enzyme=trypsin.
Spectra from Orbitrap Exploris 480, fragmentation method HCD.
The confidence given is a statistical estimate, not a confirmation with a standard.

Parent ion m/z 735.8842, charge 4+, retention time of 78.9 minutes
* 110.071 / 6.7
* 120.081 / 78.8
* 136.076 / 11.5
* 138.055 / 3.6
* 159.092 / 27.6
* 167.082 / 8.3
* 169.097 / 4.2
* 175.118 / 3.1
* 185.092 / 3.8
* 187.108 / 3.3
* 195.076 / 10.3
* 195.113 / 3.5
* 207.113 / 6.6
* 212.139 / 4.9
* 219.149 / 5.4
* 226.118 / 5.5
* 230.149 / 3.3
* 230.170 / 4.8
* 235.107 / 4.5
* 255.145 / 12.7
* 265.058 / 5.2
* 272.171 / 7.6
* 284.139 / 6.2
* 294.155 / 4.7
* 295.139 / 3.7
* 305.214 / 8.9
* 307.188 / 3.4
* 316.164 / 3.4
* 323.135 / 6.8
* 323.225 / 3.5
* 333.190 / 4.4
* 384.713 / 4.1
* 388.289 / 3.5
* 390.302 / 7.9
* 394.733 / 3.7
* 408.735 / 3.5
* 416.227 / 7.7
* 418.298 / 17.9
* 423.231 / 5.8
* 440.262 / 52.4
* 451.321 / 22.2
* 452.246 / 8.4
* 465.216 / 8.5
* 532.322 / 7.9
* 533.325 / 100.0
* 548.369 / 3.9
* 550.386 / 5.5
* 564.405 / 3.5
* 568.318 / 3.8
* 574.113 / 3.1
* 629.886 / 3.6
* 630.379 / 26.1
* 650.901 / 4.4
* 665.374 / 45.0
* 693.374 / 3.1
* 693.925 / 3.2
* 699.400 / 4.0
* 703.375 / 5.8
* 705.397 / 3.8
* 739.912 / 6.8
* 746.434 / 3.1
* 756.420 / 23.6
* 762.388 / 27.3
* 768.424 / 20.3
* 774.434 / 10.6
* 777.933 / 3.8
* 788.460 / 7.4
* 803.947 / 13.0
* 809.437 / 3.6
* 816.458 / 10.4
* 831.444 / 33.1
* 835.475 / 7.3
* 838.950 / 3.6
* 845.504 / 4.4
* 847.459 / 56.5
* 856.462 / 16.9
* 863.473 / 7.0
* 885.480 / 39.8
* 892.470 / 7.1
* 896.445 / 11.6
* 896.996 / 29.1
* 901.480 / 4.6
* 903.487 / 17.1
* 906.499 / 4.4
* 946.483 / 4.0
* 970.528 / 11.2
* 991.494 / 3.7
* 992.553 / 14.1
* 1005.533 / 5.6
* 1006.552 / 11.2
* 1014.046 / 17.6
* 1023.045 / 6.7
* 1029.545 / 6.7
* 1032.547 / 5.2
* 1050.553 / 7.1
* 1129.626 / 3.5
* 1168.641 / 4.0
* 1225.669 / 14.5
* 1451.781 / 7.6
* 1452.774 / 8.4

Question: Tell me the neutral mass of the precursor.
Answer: 2939.508 Da, from (m/z − 1.00728) × 4.

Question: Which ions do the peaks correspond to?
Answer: {"y(1)": 175.12, "y(2)": 272.17, "y(4)": 440.26, "y(5)": 568.32, "y(6)": 665.37, "y(6)^2": 333.19, "y(8)^2": 465.22, "y(17)^2": 896.45, "b(1)": 418.30, "b(2)": 533.33, "b(3)": 630.38, "b(4)": 816.46, "b(5)": 903.49, "b(6)": 1050.55, "b(12)^2": 809.44, "b(14)^2": 901.48, "b(16)^2": 1006.55, "y(2)-NH3": 255.15, "y(4)-NH3": 423.23, "y(8)-H3PO4": 831.44, "y(8)-H3PO4^2": 416.23, "y(12)-H3PO4": 1225.67, "y(14)-H3PO4^2": 739.91, "y(15)-H3PO4^2": 768.42, "y(16)-H3PO4^2": 803.95, "y(17)-H3PO4^2": 847.46, "y(18)-H3PO4^2": 897.00, "y(19)-H3PO4^2": 970.53, "y(20)-H3PO4^2": 1014.05, "b(5)-H2O": 885.48, "b(6)-H2O": 1032.55, "b(14)-H2O^2": 892.47, "a(1)": 390.30, "a(4)": 788.46, "internal-PS-H2O": 167.08, "internal-PA": 169.10, "internal-PS": 185.09, "internal-VS": 187.11, "internal-SF-CO": 207.11, "internal-PQ": 226.12, "internal-SF": 235.11, "internal-PS(+79.97)": 265.06, "internal-PW": 284.14, "imm. F": 120.08, "imm. W": 159.09, "tag ion": 305.21}

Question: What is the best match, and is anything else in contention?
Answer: (+304.21)-IDPWSFVSAGPRPSPLPS(+79.97)PQPAPR 99%

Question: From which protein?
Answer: Mitogen-activated protein kinase kinase kinase 11 (MAP3K11, Q16584), residues 776 to 799.

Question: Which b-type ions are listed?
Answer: b1, b2, b3, b4, b5, b6, b12, b14 and b16.

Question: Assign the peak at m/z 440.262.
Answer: At m/z 440.262 the ion is y(4), which denotes the last 4 residues (PAPR), charge 1+.

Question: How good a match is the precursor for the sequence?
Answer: Theory gives m/z 735.8828; the error is then +1.9 ppm.